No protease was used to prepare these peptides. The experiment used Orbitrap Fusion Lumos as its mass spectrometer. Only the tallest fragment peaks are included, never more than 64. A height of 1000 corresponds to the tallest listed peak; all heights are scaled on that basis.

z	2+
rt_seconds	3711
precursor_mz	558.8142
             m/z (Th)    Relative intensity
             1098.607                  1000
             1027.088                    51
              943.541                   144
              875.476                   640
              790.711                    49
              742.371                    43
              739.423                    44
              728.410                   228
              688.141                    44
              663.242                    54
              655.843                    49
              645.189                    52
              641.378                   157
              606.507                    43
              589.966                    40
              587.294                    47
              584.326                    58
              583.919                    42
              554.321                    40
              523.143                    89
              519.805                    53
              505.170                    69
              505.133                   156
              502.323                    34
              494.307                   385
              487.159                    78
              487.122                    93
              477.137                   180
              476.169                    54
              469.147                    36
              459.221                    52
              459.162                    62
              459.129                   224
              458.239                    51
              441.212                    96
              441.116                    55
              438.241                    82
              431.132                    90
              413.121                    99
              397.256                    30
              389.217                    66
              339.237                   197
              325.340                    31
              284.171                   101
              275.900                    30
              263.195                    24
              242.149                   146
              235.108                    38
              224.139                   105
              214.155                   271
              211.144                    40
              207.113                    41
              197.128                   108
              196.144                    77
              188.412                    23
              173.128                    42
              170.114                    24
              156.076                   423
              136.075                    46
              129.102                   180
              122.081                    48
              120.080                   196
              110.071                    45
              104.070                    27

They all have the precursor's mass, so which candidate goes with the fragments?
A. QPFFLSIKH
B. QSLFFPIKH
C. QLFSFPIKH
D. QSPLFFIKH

C = QLFSFPIKH. Matches among the b and y ions: 3 for A, 5 for B, 10 for C and 3 for D.

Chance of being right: 0.99
Assignments:
mz,ion
110.07,Imm-H
120.08,Imm-F
156.08,y1
207.11,int FS-28
211.14,int PI
214.16,a2
224.14,b2-18
235.11,int FS
242.15,b2
284.17,y2
339.24,int PIK
389.22,b3
397.26,y3
438.24,y7(2+)
458.24,b4-18
459.22,b4-17
494.31,y4
641.38,y5
728.41,y6
875.48,y7
943.54,b8-18